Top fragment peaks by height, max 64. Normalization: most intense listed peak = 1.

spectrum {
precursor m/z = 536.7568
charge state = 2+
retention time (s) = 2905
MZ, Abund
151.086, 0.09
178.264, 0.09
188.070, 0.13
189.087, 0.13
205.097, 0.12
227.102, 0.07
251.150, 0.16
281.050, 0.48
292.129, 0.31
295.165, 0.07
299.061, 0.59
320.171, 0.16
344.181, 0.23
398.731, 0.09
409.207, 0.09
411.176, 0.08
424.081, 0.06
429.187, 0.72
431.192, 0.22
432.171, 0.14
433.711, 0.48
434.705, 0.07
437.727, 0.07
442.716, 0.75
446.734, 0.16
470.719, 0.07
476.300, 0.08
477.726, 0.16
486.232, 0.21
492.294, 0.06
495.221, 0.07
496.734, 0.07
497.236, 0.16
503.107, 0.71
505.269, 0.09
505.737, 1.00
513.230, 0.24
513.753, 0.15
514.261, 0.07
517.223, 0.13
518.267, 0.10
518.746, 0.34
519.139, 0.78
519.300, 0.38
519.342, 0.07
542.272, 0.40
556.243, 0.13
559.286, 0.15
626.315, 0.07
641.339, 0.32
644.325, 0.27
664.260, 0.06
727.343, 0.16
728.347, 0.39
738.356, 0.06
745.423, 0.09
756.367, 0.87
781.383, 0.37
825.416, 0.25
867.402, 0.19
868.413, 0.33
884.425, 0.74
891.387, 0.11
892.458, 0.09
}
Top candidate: TSQDVLHSW
Confidence: 99%
Mods: none; Precursor mass error: +0.5 ppm; Intensity explained: 45%; Bond coverage: 8 of 8; Protein: Cytochrome c oxidase subunit 2 (MT-CO2, P00403); Protein positions: 155-163; Precursor neutral mass: 1071.499 Da; Order not fixed by the main ion series: none
Explained peaks:
  756.367 y(6)
  442.716 y(7)++
  884.425 y(7)
  429.187 y(3)
  433.711 y(7)-H2O++
  542.272 y(4)
  781.383 b(7)
  868.413 b(8)
  641.339 y(5)
  292.129 y(2)
  644.325 b(6)
  513.230 b(5)-H2O
  486.232 y(8)++
  867.402 y(7)-NH3
  251.150 int LH
  432.171 b(4)
  189.087 b(2)
  205.097 y(1)
  411.176 y(3)-H2O
  626.315 b(6)-H2O
  738.356 y(6)-H2O
Likely co-fragmented peptide: SSDNIM[+15.9949]VQY (2+), giving y(3) 409.207, b(5) 517.223, y(4) 556.243, b(6) 664.260, b(8) 891.387

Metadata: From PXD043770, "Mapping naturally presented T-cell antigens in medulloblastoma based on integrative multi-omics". Species sampled: Homo sapiens. The peptides were not produced by a protease digestion step. Recorded with CID fragmentation (instrument: Orbitrap Fusion Lumos).